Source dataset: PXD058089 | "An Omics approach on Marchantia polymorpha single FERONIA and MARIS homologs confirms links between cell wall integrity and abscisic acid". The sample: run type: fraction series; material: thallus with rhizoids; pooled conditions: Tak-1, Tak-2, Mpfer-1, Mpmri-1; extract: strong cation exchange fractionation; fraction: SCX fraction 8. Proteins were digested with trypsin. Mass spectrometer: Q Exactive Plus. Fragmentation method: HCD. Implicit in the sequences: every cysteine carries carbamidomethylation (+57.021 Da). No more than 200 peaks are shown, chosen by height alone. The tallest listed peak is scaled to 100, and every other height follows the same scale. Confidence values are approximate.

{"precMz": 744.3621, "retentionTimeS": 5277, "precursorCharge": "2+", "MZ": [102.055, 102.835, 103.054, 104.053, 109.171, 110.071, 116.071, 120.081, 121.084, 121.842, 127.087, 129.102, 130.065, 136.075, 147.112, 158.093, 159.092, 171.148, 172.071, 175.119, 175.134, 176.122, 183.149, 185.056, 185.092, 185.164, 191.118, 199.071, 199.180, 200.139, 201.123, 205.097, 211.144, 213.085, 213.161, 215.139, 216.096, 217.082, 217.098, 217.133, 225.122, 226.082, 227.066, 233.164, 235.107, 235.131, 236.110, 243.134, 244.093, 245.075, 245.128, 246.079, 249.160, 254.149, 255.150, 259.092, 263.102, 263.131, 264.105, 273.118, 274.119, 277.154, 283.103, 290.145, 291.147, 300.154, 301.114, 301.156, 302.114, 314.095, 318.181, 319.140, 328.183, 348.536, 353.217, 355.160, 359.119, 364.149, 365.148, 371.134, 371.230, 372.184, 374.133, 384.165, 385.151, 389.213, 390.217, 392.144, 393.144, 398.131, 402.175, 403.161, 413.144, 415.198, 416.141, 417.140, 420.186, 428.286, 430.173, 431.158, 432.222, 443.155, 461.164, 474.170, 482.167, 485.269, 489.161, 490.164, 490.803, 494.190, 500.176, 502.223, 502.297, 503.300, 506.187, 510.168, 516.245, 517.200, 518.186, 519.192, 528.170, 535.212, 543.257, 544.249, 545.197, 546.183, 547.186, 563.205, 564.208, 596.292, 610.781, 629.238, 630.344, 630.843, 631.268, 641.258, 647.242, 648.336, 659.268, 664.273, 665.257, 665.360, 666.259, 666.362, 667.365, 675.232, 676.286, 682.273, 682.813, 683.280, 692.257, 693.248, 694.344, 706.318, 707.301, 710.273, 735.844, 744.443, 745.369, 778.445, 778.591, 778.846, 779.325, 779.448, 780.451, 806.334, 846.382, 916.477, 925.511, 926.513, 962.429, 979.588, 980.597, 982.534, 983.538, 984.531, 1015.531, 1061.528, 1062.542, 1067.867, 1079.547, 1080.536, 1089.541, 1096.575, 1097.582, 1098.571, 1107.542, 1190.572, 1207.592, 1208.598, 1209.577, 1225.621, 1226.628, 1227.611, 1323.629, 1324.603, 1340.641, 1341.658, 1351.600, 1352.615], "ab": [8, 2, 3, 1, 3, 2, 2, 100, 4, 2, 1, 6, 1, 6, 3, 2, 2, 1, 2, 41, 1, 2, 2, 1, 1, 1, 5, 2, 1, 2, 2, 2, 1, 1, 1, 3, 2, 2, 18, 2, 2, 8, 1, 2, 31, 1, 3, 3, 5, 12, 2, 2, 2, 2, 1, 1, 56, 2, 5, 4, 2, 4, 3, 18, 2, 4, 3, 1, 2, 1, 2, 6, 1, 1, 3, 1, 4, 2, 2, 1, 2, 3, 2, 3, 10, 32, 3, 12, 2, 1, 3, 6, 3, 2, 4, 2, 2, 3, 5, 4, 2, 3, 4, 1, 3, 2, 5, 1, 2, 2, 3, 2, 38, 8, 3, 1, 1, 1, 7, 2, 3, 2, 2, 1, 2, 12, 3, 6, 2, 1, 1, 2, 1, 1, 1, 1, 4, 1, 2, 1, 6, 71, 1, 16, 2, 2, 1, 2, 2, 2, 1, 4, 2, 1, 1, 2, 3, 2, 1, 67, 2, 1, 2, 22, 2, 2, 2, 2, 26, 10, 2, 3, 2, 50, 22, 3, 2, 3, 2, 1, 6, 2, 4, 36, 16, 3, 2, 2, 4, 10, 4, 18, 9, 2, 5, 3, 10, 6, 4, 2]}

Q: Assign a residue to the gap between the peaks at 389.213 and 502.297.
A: The spacing of 113.084 matches leucine or isoleucine (L/I), whose residue mass is 113.084.

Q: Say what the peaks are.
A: 175.119 (y1+), 290.145 (y2+), 389.213 (y3+), 502.297 (y4+), 665.360 (y5+), 778.445 (y6+), 925.511 (y7+), 982.534 (y8+), 1096.575 (y9+), 1225.621 (y10+), 1340.641 (y11+), 263.102 (b2+), 392.144 (b3+), 506.187 (b4+), 563.205 (b5+), 710.273 (b6+), 158.093 (y1-NH3+), 273.118 (y2-NH3+), 372.184 (y3-NH3+), 485.269 (y4-NH3+), 648.336 (y5-NH3+), 1079.547 (y9-NH3+), 1208.598 (y10-NH3+), 1323.629 (y11-NH3+), 374.133 (b3-H2O+), 489.161 (b4-NH3+), 545.197 (b5-H2O+), 546.183 (b5-NH3+), 693.248 (b6-NH3+), 806.334 (b7-NH3+), 235.107 (a2+), 364.149 (a3+), 535.212 (a5+), 735.844 (parent-NH3++), 172.071 (int(NG)), 185.164 (int(IV-CO)), 205.097 (int(GF)), 213.161 (int(IV)), 216.096 (int(EN-CO)), 217.082 (int(DE-CO)), 226.082 (int(EN-H2O)), 227.066 (int(DE-H2O)), 244.093 (int(EN)), 245.075 (int(DE)), 249.160 (int(LY-CO)), 277.154 (int(LY)), 283.103 (int(ENG-H2O)), 301.114 (int(ENG)), 318.181 (int(GFL)), 319.140 (int(NGF)), 359.119 (int(DEN)), 416.141 (int(DENG)), 432.222 (int(NGFL)), 102.055 (Imm-E), 120.081 (Imm-F), 136.075 (Imm-Y), 121.084 (Imm-F isotope), 176.122 (y1+ isotope), 236.110 (a2+ isotope), 246.079 (int(DE) isotope), 264.105 (b2+ isotope), 274.119 (y2-NH3+ isotope), 291.147 (y2+ isotope), 390.217 (y3+ isotope), 393.144 (b3+ isotope), 417.140 (int(DENG) isotope), 490.164 (b4-NH3+ isotope), 503.300 (y4+ isotope), 547.186 (b5-NH3+ isotope), 564.208 (b5+ isotope), 666.362 (y5+ isotope), 667.365 (y5+ 2nd isotope), 926.513 (y7+ isotope), 983.538 (y8+ isotope), 1097.582 (y9+ isotope), 1226.628 (y10+ isotope)

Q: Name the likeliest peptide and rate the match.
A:
1. FDENGFLYIVDR | 0.99

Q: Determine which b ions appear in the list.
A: b2, b3, b4, b5 and b6.

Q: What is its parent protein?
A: 4-coumarate--CoA ligase (AXG93_219s1020, A0A176WHW4), residues 430 to 441; the same sequence is also encoded elsewhere (other genes: 1).